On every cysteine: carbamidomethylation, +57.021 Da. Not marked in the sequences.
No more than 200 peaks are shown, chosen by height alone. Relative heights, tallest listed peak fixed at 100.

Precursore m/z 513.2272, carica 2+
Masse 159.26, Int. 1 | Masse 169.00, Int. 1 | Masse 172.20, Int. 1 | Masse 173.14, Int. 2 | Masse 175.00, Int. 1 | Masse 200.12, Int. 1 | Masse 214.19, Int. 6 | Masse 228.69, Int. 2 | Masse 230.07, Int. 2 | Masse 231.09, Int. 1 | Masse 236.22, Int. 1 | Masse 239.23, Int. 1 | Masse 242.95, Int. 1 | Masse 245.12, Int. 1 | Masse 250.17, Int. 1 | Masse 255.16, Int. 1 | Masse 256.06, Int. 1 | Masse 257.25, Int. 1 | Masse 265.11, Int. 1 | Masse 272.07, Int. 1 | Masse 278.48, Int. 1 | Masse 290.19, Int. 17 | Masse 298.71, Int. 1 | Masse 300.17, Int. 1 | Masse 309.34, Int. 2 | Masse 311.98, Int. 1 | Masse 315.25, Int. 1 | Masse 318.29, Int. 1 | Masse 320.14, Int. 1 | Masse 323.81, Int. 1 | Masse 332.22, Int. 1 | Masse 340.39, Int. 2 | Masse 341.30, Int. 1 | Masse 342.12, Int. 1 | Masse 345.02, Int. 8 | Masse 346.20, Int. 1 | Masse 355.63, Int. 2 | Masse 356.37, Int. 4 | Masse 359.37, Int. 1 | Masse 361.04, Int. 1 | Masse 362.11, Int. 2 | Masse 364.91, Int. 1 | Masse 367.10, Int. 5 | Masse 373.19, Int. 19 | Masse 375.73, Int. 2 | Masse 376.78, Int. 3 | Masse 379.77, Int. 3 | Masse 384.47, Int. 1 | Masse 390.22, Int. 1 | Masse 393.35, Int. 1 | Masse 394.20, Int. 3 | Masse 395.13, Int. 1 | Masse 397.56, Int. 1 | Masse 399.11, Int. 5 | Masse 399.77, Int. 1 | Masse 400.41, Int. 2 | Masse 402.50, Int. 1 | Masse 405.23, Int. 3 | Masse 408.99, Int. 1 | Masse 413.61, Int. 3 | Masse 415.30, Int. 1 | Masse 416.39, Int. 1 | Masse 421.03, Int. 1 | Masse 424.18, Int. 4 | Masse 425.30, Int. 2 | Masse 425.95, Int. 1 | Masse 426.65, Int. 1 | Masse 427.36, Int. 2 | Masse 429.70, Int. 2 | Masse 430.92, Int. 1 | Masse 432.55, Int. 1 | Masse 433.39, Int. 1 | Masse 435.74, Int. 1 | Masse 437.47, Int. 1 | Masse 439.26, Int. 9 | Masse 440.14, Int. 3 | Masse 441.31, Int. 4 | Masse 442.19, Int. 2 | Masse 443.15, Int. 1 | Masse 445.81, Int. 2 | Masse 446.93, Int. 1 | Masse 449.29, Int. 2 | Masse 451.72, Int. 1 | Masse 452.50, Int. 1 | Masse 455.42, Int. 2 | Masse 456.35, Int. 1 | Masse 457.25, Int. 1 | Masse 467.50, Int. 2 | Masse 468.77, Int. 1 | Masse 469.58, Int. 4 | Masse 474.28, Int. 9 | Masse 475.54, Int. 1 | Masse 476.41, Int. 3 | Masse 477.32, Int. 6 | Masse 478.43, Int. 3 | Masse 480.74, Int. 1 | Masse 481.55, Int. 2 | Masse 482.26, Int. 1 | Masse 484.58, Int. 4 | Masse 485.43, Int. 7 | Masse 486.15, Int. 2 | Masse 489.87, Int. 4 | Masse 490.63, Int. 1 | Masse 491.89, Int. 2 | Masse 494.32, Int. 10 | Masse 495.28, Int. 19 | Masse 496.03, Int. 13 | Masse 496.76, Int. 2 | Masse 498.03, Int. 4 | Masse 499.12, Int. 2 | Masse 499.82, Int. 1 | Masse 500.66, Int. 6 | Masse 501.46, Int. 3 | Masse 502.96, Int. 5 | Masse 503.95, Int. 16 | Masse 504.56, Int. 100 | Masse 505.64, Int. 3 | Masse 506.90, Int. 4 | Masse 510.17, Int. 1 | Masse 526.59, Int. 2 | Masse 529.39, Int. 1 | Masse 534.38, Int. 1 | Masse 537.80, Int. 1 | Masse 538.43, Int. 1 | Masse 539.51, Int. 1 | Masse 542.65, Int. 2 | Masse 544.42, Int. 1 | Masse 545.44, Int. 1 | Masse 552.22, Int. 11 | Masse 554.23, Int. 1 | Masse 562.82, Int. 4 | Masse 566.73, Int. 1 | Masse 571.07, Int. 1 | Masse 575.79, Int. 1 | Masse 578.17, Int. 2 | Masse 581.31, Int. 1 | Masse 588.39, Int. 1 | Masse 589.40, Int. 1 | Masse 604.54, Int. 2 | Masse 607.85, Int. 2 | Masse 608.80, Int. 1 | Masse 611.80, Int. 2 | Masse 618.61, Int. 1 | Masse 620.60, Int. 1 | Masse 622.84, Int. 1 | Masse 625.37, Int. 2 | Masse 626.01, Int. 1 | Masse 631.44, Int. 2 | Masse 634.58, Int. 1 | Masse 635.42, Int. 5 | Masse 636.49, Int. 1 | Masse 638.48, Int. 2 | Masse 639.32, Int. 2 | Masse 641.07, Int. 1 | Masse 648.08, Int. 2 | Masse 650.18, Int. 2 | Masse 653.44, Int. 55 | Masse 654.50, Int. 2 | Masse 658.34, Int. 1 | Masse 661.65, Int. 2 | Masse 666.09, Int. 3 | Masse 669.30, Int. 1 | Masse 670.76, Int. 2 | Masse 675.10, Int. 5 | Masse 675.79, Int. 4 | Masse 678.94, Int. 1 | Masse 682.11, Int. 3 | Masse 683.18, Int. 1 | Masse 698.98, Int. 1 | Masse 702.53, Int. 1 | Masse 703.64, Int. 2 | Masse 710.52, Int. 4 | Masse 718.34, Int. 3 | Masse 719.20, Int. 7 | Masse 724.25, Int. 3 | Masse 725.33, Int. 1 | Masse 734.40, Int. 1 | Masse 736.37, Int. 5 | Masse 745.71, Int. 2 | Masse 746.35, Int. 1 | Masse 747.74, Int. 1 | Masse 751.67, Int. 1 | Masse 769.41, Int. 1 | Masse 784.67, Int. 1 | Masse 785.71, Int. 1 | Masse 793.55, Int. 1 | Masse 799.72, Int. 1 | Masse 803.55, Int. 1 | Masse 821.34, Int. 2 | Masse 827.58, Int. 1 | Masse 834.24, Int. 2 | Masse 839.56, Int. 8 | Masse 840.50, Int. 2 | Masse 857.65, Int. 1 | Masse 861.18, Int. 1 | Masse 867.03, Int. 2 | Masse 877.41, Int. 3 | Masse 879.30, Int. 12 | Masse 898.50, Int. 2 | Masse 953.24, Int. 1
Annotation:
* 290.19 = y2 +DR
* 405.23 = y3 +D
* 552.22 = y4 +F
* 653.44 = y5 +T
* 839.56 = y6 +W
* 373.19 = b2 +WW
* 474.28 = b3 +T
* 736.37 = b5 +FD
* 635.42 = y5-H2O
* 718.34 = b5-H2O
* 504.56 = precursor-H2O^2+
* 636.49 = y5-H2O iso1
* 654.50 = y5 iso1
* 840.50 = y6 iso1
Best candidate: WWTFDDR
Probability correct: 0.98
Chemical formula: C49H60N12O13 | Precursor error: -0.4 ppm | Bonds covered: 5 of 6 | Neutral mass: 1024.440 Da | Order not shown by the fragments: D6-R7

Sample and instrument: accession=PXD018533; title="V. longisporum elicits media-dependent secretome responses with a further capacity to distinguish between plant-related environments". Derived from Verticillium longisporum. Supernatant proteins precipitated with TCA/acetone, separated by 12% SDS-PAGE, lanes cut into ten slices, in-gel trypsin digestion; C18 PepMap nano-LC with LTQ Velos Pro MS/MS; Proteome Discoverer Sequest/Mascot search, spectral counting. Experimental condition: strain: Vl43; material: culture supernatant (exoproteome); medium: simulated xylem medium; time: 4 days in test medium after 4 days pre-culture. Protease used: trypsin. Instrument: LTQ Orbitrap Velos; fragmentation: CID. The fragment scans are low resolution (about ±0.5 m/z).